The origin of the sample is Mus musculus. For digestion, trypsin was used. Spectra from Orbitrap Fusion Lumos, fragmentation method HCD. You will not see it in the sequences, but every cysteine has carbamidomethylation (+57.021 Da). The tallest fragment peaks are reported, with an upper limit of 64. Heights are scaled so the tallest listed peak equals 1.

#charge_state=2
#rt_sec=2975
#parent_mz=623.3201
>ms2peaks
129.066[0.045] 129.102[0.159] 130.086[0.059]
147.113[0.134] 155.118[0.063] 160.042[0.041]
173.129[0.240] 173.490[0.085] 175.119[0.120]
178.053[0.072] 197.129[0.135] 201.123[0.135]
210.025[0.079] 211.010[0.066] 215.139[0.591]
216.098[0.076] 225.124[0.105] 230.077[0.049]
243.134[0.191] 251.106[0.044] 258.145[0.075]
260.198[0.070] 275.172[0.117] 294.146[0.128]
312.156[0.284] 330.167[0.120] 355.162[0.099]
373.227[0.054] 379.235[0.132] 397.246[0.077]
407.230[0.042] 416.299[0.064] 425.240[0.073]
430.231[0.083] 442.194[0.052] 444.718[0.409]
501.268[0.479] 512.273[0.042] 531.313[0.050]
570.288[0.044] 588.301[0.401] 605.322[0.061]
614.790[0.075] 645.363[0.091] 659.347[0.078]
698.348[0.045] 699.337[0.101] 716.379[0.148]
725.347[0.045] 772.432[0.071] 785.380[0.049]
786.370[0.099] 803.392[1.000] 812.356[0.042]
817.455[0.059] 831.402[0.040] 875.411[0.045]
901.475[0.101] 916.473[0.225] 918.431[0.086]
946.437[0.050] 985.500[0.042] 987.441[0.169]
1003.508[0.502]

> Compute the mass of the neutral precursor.
The value is 1244.626 Da, the product of (m/z − 1.00728) and 2.

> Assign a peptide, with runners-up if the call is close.
ELSISQSPEQK
Match confidence: secure, 99%

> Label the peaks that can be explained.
{"y7": 803.392, "a2": 215.139, "y9": 1003.508, "y4": 501.268, "y5": 588.301, "b3-18": 312.156, "int LS-28": 173.129, "y8": 916.473, "b2": 243.134, "y1-18": 129.102, "int LS": 201.123, "y1": 147.113, "b3": 330.167, "y2": 275.172, "b2-18": 225.124, "y6-17": 699.337, "int PEQ": 355.162, "y7-17": 786.370, "int SQ": 216.098, "y2-17": 258.145, "b4-18": 425.240, "y1-17": 130.086, "int QSPE": 442.194, "y7-18": 785.380, "y6-18": 698.348, "y5-18": 570.288, "y9-18": 985.500, "b5-18": 512.273}

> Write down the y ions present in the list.
y1, y2, y4, y5, y7, y8 and y9.

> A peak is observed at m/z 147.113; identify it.
m/z 147.113: y1, the last residue (K), charge 1+.

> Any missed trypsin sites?
Count: 0.